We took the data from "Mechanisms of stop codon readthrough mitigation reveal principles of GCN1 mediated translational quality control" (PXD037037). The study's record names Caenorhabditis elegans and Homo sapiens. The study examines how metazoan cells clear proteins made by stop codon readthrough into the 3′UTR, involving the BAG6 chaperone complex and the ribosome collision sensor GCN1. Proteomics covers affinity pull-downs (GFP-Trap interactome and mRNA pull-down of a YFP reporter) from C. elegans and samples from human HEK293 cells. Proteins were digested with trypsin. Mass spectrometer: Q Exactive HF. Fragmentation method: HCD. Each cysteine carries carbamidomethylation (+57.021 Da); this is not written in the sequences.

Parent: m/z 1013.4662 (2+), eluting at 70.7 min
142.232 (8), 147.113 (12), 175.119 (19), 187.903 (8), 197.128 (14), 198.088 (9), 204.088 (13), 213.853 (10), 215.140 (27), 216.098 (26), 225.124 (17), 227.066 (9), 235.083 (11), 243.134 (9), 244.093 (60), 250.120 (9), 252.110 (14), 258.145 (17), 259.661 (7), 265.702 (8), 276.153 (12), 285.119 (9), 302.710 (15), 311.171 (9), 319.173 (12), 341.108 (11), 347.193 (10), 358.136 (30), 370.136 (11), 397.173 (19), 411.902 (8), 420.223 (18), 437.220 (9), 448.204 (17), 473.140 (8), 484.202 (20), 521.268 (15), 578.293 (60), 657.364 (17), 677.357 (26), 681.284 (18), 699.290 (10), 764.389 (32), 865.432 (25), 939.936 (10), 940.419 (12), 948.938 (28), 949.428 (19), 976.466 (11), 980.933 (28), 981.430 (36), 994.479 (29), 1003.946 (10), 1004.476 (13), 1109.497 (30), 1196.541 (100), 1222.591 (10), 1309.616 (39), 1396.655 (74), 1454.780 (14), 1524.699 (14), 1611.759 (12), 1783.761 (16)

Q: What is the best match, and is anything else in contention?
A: {"EIGDSQSLSDETSVGTTSGR": "99%"}

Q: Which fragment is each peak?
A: y1 175.119, internal-SQ-18 198.088, a2 215.140, internal-SQ 216.098, b2-18 225.124, b2 243.134, internal-VGT 258.145, y3 319.173, b4-18 397.173, y4 420.223, b5-18 484.202, y5 521.268, y6 578.293, y7 677.357, b7-18 699.290, y8 764.389, y9 865.432, y19-18^2+ 939.936, y19-17^2+ 940.419, y19^2+ 948.938, y10-18 976.466, y10 994.479, precursor-18^2+ 1004.476, y11 1109.497, y12 1196.541, y13 1309.616, y14 1396.655, y15 1524.699, y16 1611.759, y18 1783.761

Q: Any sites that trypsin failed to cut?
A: None present.

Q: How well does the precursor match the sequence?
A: The calculated m/z is 1013.4640, so the error is +2.2 ppm.

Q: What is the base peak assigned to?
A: The peak at m/z 1196.541 is the ion y12, which here means the last 12 residues (SDETSVGTTSGR), charge 1+.